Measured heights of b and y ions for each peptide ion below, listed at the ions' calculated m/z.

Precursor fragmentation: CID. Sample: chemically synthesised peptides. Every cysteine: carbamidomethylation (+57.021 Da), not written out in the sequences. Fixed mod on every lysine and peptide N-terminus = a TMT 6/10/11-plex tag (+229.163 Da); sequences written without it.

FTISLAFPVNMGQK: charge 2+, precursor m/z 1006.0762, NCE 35
376.276 | 120 "y1"; 377.239 | 100 "b1"; 478.286 | 150 "b2";
504.334 | 40 "y2"; 561.356 | 180 "y3"; 591.370 | 190 "b3";
678.402 | 350 "b4"; 692.396 | 150 "y4"; 791.486 | 410 "b5";
806.439 | 270 "y5"; 817.961 | 10 "y13^2"; 862.524 | 1000 "b6";
905.508 | 70 "y6"; 1009.592 | 170 "b7"; 1106.645 | 20 "b8";
1149.629 | 550 "y8"; 1205.713 | 60 "b9"; 1220.666 | 410 "y9";
1319.756 | 30 "b10"; 1333.750 | 120 "y10"; 1420.782 | 240 "y11";
1450.797 | 30 "b11"; 1533.866 | 60 "y12"; 1634.914 | 70 "y13";
1635.877 | 70 "b13"

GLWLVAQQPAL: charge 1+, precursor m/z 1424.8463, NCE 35
586.355 | 90 "b3"; 699.439 | 200 "b4"; 798.508 | 310 "b5";
869.545 | 200 "b6"; 997.603 | 330 "b7"; 1125.662 | 1000 "b8";
1222.715 | 10 "b9"; 1293.752 | 170 "b10"

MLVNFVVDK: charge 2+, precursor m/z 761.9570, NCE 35
376.276 | 1000 "y1"; 474.295 | 570 "b2"; 475.779 | 100 "y6^2";
491.303 | 240 "y2"; 573.363 | 470 "b3"; 590.371 | 370 "y3";
687.406 | 360 "b4"; 689.440 | 330 "y4"; 834.474 | 420 "b5";
836.508 | 290 "y5"; 933.543 | 480 "b6"; 950.551 | 630 "y6";
1032.611 | 240 "b7"; 1049.619 | 390 "y7"; 1147.638 | 710 "b8";
1162.703 | 290 "y8"

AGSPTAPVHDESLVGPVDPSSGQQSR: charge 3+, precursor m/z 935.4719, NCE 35
445.261 | 30 "b3"; 524.293 | 100 "b9^2"; 575.290 | 30 "y5";
579.281 | 30 "y11^2"; 581.806 | 200 "b10^2"; 607.792 | 20 "y12^2";
643.361 | 50 "b5"; 646.328 | 310 "b11^2"; 657.326 | 10 "y13^2";
662.322 | 30 "y6"; 689.844 | 520 "b12^2"; 714.398 | 170 "b6";
746.386 | 700 "b13^2"; 795.920 | 980 "b14^2"; 811.451 | 20 "b7";
824.431 | 920 "b15^2"; 846.406 | 950 "y8"; 872.957 | 30 "b16^2";
879.419 | 20 "y17^2"; 910.520 | 160 "b8"; 922.491 | 70 "b17^2";
947.948 | 20 "y18^2"; 961.433 | 130 "y9"; 980.005 | 1000 "b18^2";
1028.531 | 10 "b19^2"; 1046.009 | 40 "y20^2"; 1047.578 | 30 "b9";
1060.502 | 10 "y10"; 1072.047 | 30 "b20^2"; 1081.527 | 10 "y21^2";
1115.563 | 30 "b21^2"; 1157.555 | 510 "y11"; 1162.605 | 30 "b10";
1208.103 | 30 "b23^2"; 1214.576 | 990 "y12"; 1272.132 | 40 "b24^2";
1313.644 | 260 "y13"; 1315.648 | 50 "b25^2"; 1426.729 | 40 "y14";
1491.764 | 20 "b13"; 1513.760 | 50 "y15"; 1590.833 | 30 "b14";
1642.803 | 40 "y16"; 1647.854 | 20 "b15"; 1757.830 | 20 "y17"

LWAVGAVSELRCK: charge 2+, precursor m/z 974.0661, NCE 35
343.254 | 210 "b1"; 376.276 | 110 "y1"; 529.334 | 360 "b2";
536.306 | 90 "y2"; 560.821 | 30 "y7^2"; 596.339 | 10 "y8^2";
600.371 | 680 "b3"; 624.850 | 50 "y9^2"; 674.384 | 80 "y10^2";
692.407 | 100 "y3"; 699.439 | 480 "b4"; 706.417 | 40 "b11^2";
709.903 | 40 "y11^2"; 756.461 | 240 "b5"; 786.432 | 70 "b12^2";
802.943 | 300 "y12^2"; 805.492 | 500 "y4"; 827.498 | 300 "b6";
926.566 | 290 "b7"; 934.534 | 70 "y5"; 1013.598 | 80 "b8";
1021.566 | 290 "y6"; 1120.635 | 220 "y7"; 1142.641 | 160 "b9";
1191.672 | 160 "y8"; 1248.693 | 1000 "y9"; 1255.725 | 50 "b10";
1347.762 | 360 "y10"; 1411.826 | 90 "b11"; 1418.799 | 410 "y11";
1571.857 | 60 "b12"; 1604.878 | 470 "y12"

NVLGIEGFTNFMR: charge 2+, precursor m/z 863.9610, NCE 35
306.159 | 30 "y2"; 344.213 | 490 "b1"; 443.282 | 600 "b2";
453.228 | 40 "y3"; 556.366 | 460 "b3"; 557.771 | 110 "y9^2";
567.271 | 80 "y4"; 613.387 | 510 "b4"; 668.318 | 100 "y5";
726.471 | 400 "b5"; 815.387 | 90 "y6"; 872.408 | 490 "y7";
912.535 | 170 "b7"; 1001.451 | 470 "y8"; 1059.604 | 130 "b8";
1114.535 | 150 "y9"; 1160.651 | 60 "b9"; 1171.556 | 1000 "y10";
1274.694 | 80 "b10"; 1284.641 | 670 "y11"; 1383.709 | 180 "y12";
1421.763 | 60 "b11"; 1552.803 | 100 "b12"

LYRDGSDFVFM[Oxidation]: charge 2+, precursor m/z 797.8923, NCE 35
313.122 | 120 "y2"; 343.254 | 30 "b1"; 412.190 | 10 "y3";
461.253 | 20 "b6^2"; 506.318 | 40 "b2"; 518.767 | 1000 "b7^2";
559.258 | 40 "y4"; 592.301 | 170 "b8^2"; 641.835 | 460 "b9^2";
662.419 | 20 "b3"; 715.369 | 950 "b10^2"; 777.446 | 260 "b4";
818.339 | 40 "y7"; 921.499 | 10 "b6"; 1036.526 | 240 "b7";
1089.467 | 10 "y9"; 1183.594 | 80 "b8"; 1252.530 | 30 "y10";
1282.663 | 240 "b9"; 1429.731 | 60 "b10"